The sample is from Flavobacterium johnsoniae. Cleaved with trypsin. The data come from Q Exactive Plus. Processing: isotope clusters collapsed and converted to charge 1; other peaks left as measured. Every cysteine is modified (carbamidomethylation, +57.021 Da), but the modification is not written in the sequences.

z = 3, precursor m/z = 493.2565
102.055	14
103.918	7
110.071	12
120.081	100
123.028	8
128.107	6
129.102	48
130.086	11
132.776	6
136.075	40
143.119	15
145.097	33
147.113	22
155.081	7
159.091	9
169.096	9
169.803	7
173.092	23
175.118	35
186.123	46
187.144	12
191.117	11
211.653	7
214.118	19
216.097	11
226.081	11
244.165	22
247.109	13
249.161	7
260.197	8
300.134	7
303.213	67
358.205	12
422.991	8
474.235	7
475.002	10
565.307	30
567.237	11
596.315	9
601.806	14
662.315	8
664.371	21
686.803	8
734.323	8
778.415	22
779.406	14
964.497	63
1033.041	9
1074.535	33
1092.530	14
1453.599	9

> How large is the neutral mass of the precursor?
Neutral mass = 3 × (m/z − 1.00728) = 1476.748 Da.

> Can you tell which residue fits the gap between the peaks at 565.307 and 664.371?
Subtraction gives 99.064, which matches the residue mass of valine (V) (99.068).

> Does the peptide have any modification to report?
The answer is no.

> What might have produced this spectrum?
ATNVQWNVFDKR
Confidence: near certain

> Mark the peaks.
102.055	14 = ?
103.918	7 = ?
110.071	12 = ?
120.081	100 = imm. F
123.028	8 = ?
128.107	6 = ?
129.102	48 = ?
130.086	11 = ?
132.776	6 = ?
136.075	40 = ?
143.119	15 = ?
145.097	33 = a2
147.113	22 = ?
155.081	7 = b2-18
159.091	9 = imm. W
169.096	9 = ?
169.803	7 = ?
173.092	23 = b2
175.118	35 = y1
186.123	46 = NV-28 internal
187.144	12 = ?
191.117	11 = ?
211.653	7 = ?
214.118	19 = NV internal
216.097	11 = TN internal
226.081	11 = ?
244.165	22 = ?
247.109	13 = ?
249.161	7 = ?
260.197	8 = ?
300.134	7 = ?
303.213	67 = y2
358.205	12 = ?
422.991	8 = ?
474.235	7 = y7-17^2+
475.002	10 = ?
565.307	30 = y4
567.237	11 = ?
596.315	9 = y9^2+
601.806	14 = ?
662.315	8 = ?
664.371	21 = y5
686.803	8 = ?
734.323	8 = ?
778.415	22 = y6
779.406	14 = ?
964.497	63 = y7
1033.041	9 = ?
1074.535	33 = y8-18
1092.530	14 = ?
1453.599	9 = ?